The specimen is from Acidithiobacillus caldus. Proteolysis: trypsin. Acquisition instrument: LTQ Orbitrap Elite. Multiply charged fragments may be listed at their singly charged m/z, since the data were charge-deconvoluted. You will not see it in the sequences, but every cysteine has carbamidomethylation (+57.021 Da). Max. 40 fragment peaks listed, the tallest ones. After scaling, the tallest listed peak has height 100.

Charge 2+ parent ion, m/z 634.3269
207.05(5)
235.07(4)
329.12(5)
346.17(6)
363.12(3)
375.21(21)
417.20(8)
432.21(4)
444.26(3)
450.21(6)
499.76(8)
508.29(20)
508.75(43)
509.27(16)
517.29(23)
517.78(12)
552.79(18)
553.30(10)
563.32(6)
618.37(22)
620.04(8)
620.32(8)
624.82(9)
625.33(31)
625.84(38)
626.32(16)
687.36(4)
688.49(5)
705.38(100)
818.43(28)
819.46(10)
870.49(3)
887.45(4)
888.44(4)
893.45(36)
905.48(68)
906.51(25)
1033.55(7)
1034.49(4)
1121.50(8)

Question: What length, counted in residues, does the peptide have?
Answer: Length: 11 residues.

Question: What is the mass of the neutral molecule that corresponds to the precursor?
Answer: Applying (m/z − 1.00728) × 2 yields 1266.639 Da.

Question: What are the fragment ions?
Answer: 375.21 is y3, 705.38 is y6, 818.43 is y7, 905.48 is y8, 1033.55 is y9, 517.29 is y9^2, 552.79 is y10^2, 450.21 is b4, 893.45 is b8, 687.36 is y6-18, 887.45 is y8-18, 888.44 is y8-17, 508.29 is y9-18^2, 508.75 is y9-17^2, 625.33 is precursor-18^2, 444.26 is int(LSSR), 509.27 is y9-17^2 M+1, 553.30 is y10^2 M+1, 625.84 is precursor-18^2 M+1

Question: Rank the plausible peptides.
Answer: YAQSLSSRPMK, secure, 99%

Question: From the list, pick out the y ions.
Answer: y3, y6, y7, y8, y9 and y10.

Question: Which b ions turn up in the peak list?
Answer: b4 and b8.

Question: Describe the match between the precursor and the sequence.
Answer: The m/z should be 634.3268 in theory, so the error is +0.2 ppm.

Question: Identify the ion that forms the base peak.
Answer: The identity of the m/z 705.38 peak is y6: the last 6 residues (SSRPMK), charge 1+.